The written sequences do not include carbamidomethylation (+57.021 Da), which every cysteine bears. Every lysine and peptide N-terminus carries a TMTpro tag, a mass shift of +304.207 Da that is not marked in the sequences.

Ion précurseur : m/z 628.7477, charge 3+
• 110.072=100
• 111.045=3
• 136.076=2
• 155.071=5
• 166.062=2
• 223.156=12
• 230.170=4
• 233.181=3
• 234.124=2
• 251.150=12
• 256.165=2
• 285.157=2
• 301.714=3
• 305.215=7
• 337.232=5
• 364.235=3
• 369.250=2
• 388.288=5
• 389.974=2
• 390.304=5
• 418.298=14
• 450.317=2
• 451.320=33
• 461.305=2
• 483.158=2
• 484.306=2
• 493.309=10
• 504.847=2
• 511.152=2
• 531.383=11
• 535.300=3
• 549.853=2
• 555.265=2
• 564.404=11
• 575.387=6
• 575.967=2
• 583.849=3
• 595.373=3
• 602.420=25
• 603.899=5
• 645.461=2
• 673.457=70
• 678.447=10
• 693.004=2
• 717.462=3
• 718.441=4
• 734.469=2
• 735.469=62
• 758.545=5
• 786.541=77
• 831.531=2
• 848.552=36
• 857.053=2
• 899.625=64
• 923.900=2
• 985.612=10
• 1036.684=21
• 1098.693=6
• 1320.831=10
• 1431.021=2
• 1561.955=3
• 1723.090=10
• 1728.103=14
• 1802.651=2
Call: ILAAILHLGNLK, firm
Modified residues: only the fixed ones; Molecular formula: C76[13C]14H156N18[15N]4O20; Theoretical neutral mass: 1883.2217 Da; Precursor mass error: -0.2 ppm; Bonds covered: 11 of 11; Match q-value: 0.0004; Species: Python bivittatus
Annotated peaks:
- 451.320: y_1
- 564.404: y_2
- 678.447: y_3
- 735.469: y_4
- 848.552: y_5
- 985.612: y_6
- 493.309: y_6^2+
- 1098.693: y_7
- 549.853: y_7^2+
- 418.298: b_1
- 531.383: b_2
- 602.420: b_3
- 673.457: b_4
- 786.541: b_5
- 899.625: b_6
- 1036.684: b_7
- 575.387: b_8^2+
- 603.899: b_9^2+
- 1320.831: b_10
- 717.462: b_11^2+
- 718.441: y_4-17
- 831.531: y_5-17
- 390.304: a_1
- 645.461: a_4
- 758.545: a_5
- 223.156: internal LH-28
- 251.150: internal LH
- 256.165: internal LAA
- 285.157: internal LGN
- 364.235: internal ILH
- 369.250: internal LAAI
- 110.072: immonium H
- 305.215: intact tag

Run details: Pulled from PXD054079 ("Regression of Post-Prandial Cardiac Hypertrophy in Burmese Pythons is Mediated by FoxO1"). Organism of origin: Python bivittatus. Conditions of this sample: material: heart ventricle tissue; mixed: pooled feeding timepoints (TMT multiplex). Cleavage enzyme: trypsin. Analysis was carried out on Q Exactive HF-X. Fragments with a clear isotope pattern were recalculated as singly charged ions.